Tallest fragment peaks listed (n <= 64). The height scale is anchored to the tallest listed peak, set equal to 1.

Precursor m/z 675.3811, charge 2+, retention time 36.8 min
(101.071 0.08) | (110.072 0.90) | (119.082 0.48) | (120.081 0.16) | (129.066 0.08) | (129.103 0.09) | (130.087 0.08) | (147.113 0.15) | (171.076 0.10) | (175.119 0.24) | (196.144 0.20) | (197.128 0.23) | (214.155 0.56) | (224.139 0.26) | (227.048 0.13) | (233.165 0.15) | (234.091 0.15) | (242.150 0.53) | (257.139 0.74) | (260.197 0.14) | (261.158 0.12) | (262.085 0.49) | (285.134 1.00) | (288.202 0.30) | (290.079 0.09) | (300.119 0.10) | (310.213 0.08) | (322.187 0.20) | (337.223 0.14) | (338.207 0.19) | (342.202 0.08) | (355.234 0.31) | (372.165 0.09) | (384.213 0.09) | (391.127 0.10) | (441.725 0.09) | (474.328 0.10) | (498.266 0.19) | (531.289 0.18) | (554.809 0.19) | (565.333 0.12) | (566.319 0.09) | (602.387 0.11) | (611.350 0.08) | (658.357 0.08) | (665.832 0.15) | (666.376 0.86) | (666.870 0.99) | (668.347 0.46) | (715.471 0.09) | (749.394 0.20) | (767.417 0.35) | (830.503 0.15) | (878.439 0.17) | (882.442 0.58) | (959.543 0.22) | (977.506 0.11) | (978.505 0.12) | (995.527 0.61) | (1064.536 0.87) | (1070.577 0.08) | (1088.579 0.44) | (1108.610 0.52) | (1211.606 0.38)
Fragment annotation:
* 101.07 = a1
* 110.07 = imm H
* 175.12 = y1
* 214.16 = a2
* 224.14 = b2-H2O
* 242.15 = b2
* 288.20 = y2
* 337.22 = b3-H2O
* 338.21 = b3-NH3
* 342.20 = ILD internal
* 355.23 = b3
* 384.21 = y6++
* 441.73 = y7++
* 498.27 = y8++
* 531.29 = y4
* 554.81 = y9++
* 565.33 = b5-H2O
* 566.32 = b5-NH3
* 611.35 = y10++
* 666.38 = precursor-H2O++
* 666.87 = precursor-NH3++
* 668.35 = y5
* 767.42 = y6
* 882.44 = y7
* 978.51 = y8-NH3
* 995.53 = y8
* 1108.61 = y9
Leading candidate: QLILDVHNELR
Chance of being right: 99%
Close rivals: nothing close
Modifications: none | Molecular formula: C59H100N18O18 | Monoisotopic mass: 1348.7463 Da | Error: +1.0 ppm | Matched intensity: 52% | Precursor neutral mass: 1348.748 Da | Residues whose order the peaks leave open: N8-E9
Probably mixed in: HFSVEGQLEFR, charge 2, m/z 674.84; its peaks: b2 285.13, y2 322.19, b3 372.17, y6 749.39, y7 878.44, y8 977.51, y9 1064.54, y10 1211.61

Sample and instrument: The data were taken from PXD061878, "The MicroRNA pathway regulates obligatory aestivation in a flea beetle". This sample is of Psylliodes chrysocephalus origin. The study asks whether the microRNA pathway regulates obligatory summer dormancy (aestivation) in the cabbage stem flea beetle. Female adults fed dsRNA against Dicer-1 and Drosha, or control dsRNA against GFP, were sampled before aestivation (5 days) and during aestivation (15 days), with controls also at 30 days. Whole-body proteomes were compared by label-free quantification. Conditions of this sample: material: whole body, adult females (pool of 4). Protease: trypsin. The measurements used Q Exactive as the mass spectrometer and HCD for fragmentation.